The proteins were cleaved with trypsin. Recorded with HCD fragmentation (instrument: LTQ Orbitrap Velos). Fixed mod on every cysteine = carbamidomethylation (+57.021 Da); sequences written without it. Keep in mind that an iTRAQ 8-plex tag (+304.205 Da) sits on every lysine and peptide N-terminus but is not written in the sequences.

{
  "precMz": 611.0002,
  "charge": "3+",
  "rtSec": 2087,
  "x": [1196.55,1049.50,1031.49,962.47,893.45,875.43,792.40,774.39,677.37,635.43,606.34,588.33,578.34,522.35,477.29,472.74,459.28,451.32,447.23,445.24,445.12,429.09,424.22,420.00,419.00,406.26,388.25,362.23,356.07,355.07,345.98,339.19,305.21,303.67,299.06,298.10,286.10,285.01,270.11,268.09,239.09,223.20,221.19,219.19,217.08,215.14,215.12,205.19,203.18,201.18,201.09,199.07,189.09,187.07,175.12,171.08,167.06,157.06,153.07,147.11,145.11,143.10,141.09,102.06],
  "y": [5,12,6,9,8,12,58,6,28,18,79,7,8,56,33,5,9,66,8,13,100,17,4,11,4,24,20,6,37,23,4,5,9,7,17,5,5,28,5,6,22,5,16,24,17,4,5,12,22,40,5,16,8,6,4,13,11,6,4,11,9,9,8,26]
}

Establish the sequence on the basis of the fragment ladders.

Taking the precursor at m/z 611.0002 with its charge of 3+, we get a neutral mass of 1829.979 Da.

y fragments, read from the C-terminus, starting with one water and one proton (19.018):
y1 451.32: +432.30 = K(+304.21)
y2 522.35: +71.03 = A
y3 635.43: +113.08 = L/I
The gap from the last y ion to the whole peptide (MH+) is 1195.56, which corresponds to a gap, left open

The b ladder begins at 1.007 (a proton) and is read from the N-terminus:
b1 406.26: +405.25 = T with the terminal +304.21
b2 477.29: +71.03 = A
b3 606.34: +129.05 = E
b4 677.37: +71.03 = A
b5 792.40: +115.03 = D
b6 893.45: +101.05 = T
b ion 1196.55: +303.10 = a gap, left open
Spacing between the final b ion and MH+ minus water: 616.43 = a gap, left open

The steps fix TAEADT{303.10}LAK, where a mass stands for residues that they leave open. L = Leu or Ile.

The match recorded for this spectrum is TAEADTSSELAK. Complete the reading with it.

Gap 303.10 -> SSE (303.107)
Peptide mass: 1829.983 Da (calculated).

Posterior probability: 99%
Explained peaks: y1 (451.32) | y2 (522.35) | y3 (635.43) | b1 (406.26) | b2 (477.29) | b3 (606.34) | b4 (677.37) | b5 (792.40) | b6 (893.45) | b9 (1196.55) | b2-H2O (459.28) | b3-H2O (588.33) | b5-H2O (774.39) | b6-H2O (875.43) | b7-H2O (962.47) | b8-H2O (1049.50) | a3 (578.34) | int. TS-H2O (171.08) | int. AD (187.07) | int. TS (189.09) | int. DT-H2O (199.07) | int. AE (201.09) | int. DT (217.08) | E immonium (102.06) | whole tag (305.21)